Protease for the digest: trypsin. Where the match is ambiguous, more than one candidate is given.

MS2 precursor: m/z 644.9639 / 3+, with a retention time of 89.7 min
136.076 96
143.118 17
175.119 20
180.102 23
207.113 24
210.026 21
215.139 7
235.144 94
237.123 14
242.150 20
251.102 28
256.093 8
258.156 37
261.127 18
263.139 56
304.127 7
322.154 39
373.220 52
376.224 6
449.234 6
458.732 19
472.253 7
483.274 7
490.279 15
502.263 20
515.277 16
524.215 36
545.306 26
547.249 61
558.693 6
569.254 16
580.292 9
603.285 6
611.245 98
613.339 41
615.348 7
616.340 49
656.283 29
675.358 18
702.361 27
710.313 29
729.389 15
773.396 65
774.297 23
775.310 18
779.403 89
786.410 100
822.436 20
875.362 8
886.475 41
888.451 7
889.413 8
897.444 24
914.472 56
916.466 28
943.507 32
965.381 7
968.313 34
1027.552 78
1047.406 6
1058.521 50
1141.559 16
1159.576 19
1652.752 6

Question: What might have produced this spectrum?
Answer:
1. GIYRPDALGDTYSSDM(ox)R, probability 0.99

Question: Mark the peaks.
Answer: 136.076 Imm-Y, 143.118 a2, 175.119 y1, 242.150 ALG internal, 258.156 y2-CH4SO, 322.154 y2, 472.253 b9^2, 490.279 b4, 524.215 y4, 547.249 y5-CH4SO, 569.254 PDALGD internal, 580.292 b11^2, 611.245 y5, 702.361 b6, 710.313 y6-CH4SO, 773.396 b7, 875.362 y7, 886.475 b8, 943.507 b9, 1047.406 y9, 1058.521 b10, 1141.559 b11-H2O, 1159.576 b11
Apparently also in the isolation window: YVLQGNLEPTR (2+), giving 263.139 b2, 373.220 y3, 376.224 b3, 502.263 y4, 615.348 y5, 729.389 y6, 786.410 y7, 914.472 y8, 1027.552 y9